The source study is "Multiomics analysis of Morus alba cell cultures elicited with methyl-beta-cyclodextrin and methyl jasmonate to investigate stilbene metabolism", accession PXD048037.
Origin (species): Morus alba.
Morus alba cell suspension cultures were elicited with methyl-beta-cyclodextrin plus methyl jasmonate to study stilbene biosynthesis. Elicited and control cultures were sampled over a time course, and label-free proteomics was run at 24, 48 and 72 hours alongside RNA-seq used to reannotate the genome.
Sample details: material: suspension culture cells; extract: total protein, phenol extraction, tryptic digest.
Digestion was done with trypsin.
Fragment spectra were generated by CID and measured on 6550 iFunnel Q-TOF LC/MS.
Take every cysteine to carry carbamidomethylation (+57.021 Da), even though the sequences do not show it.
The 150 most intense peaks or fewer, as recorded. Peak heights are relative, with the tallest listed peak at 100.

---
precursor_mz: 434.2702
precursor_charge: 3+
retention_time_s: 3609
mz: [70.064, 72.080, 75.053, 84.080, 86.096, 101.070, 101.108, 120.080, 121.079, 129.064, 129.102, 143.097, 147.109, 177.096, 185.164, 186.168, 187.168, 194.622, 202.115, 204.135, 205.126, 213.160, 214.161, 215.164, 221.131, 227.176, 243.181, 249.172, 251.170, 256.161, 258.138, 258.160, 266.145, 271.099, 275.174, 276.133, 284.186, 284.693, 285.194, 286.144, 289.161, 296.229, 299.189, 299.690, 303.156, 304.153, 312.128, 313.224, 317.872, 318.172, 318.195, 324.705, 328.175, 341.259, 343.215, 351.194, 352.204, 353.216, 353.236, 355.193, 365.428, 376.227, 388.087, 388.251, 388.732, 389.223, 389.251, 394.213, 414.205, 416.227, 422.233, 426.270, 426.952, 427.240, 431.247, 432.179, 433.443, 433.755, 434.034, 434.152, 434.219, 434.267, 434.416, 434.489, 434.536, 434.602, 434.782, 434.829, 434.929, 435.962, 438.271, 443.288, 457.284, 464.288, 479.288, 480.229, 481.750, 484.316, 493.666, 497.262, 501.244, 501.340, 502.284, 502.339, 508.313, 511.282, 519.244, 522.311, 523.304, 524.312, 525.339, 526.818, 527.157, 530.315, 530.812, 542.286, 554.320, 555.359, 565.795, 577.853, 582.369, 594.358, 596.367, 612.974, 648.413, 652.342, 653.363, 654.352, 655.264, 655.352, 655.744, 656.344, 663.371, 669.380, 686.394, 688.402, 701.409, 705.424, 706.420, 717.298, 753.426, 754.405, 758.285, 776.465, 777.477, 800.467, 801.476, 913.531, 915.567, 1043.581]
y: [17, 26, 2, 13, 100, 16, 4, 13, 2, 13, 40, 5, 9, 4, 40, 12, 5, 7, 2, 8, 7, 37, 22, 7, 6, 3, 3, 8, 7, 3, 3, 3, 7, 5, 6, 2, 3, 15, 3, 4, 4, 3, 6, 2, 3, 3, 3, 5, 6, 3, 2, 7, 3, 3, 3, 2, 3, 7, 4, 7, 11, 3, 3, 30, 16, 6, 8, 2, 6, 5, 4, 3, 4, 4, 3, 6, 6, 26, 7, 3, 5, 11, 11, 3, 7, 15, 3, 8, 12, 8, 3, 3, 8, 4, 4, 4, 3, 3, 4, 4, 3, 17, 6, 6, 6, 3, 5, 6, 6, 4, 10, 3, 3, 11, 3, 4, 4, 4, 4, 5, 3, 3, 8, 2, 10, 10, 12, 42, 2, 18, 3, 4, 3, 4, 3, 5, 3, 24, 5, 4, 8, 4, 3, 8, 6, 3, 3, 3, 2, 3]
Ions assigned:
275.17  y2
388.25  y3
501.34  y4
251.17  y4(2+)
648.41  y5
324.71  y5(2+)
705.42  y6
353.22  y6(2+)
776.47  y7
388.73  y7(2+)
438.27  y8(2+)
530.32  y10(2+)
594.36  y11(2+)
426.27  b4
525.34  b5
596.37  b6
800.47  b8
913.53  b9
457.28  b9(2+)
577.85  b11(2+)
129.10  y1-H2O
484.32  y4-NH3
688.40  y6-NH3
205.13  b4-NH3(2+)
508.31  b5-NH3
318.20  b7-H2O(2+)
434.27  precursor(3+)
276.13  AGF internal
70.06  imm(P)
72.08  imm(V)
84.08  imm(K-NH3)
86.10  imm(L/I)
101.07  imm(Q)
101.11  imm(K)
120.08  imm(F)
389.25  y3+i
502.34  y4+i
801.48  b8+i
Call: LKPSVAGFLLQK
How sure: near certain
PTMs: none; Chemical formula: C62H105N15O15; Precursor mass error: -2.1 ppm; Share of listed intensity explained: 40%; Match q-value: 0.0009; Protein: Phosphoglycerate kinase (L484_003011, W9R524); Neutral mass: 1299.789 Da; Peptide ends: one end was not made by the enzyme